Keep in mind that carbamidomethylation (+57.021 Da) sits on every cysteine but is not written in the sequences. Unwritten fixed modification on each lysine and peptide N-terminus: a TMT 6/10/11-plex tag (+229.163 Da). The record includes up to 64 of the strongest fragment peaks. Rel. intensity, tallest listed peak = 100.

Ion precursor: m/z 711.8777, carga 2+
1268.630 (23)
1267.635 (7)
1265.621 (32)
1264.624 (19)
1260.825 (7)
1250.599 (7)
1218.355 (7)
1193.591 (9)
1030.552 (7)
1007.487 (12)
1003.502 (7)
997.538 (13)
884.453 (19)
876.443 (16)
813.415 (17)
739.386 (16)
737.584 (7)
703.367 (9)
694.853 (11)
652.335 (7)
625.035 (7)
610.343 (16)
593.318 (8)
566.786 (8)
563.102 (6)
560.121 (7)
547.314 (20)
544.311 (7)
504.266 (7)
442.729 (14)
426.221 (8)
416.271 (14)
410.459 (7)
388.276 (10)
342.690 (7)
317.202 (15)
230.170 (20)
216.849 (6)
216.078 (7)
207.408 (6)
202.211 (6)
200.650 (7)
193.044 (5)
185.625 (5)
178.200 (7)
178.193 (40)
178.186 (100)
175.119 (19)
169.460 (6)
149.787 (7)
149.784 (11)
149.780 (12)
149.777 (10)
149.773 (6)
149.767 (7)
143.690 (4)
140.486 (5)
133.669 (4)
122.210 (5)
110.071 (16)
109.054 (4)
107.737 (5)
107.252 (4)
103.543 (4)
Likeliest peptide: SVMHEALHNR, 0.99
Mods: only the fixed ones | Calculated mass: 1421.7401 Da | Mass error: +0.6 ppm | Intensity explained: 35% | Bond coverage: 8 of 9 | Protein's organism: Homo sapiens | Peptide ends: one end was not made by the enzyme
Peak assignments:
mz,ion
110.07,imm. H
175.12,y1
230.17,intact tag
317.20,b1
388.28,a2
416.27,b2
426.22,y3
442.73,b6++
547.31,b3
593.32,y5-NH3
610.34,y5
703.37,precursor-NH3++
739.39,y6
813.42,b5
876.44,y7
884.45,b6
997.54,b7
1007.49,y8

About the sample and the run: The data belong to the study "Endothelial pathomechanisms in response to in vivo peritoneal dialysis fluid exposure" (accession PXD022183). The sample was taken from Homo sapiens. Digestion of the proteins employed trypsin. Instrument: Q Exactive; fragmentation: HCD.